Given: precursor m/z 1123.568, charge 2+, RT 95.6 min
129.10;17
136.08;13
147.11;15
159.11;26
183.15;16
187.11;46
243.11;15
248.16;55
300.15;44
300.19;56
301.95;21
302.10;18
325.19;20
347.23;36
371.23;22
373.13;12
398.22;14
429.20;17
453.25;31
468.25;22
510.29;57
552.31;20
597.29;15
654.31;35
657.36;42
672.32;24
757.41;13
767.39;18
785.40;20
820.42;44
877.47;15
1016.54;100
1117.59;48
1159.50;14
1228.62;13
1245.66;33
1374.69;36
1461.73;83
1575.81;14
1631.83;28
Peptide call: SVLADEGLSEQTPVYFYVTK
Confidence in the match: 0.99
Molecular formula: C103H156N22O34 | Neutral mass: 2245.121 Da | Specificity: one end was not made by the enzyme | Order taken from the database: S1-V2, D5-E6, P13-V14
Peak identities:
- 147.11: y1
- 248.16: y2
- 347.23: y3
- 510.29: y4
- 657.36: y5
- 820.42: y6
- 1016.54: y8
- 1117.59: y9
- 1245.66: y10
- 1374.69: y11
- 1461.73: y12
- 1631.83: y14
- 187.11: b2
- 300.19: b3
- 371.23: b4
- 672.32: b7
- 785.40: b8
- 129.10: y1-18
- 1228.62: y10-17
- 468.25: b5-18
- 597.29: b6-18
- 654.31: b7-18
- 767.39: b8-18
- 159.11: a2
- 757.41: a8
- 300.15: LAD internal
- 302.10: DEG internal
- 373.13: ADEG internal
- 429.20: LADE internal
- 136.08: immonium Y

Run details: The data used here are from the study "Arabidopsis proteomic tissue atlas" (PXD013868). Sample species: Arabidopsis thaliana. Sample conditions: strain: Columbia-0; genotype: wild type. Digestion: trypsin. The spectra come from Q Exactive HF, and fragmentation was by HCD.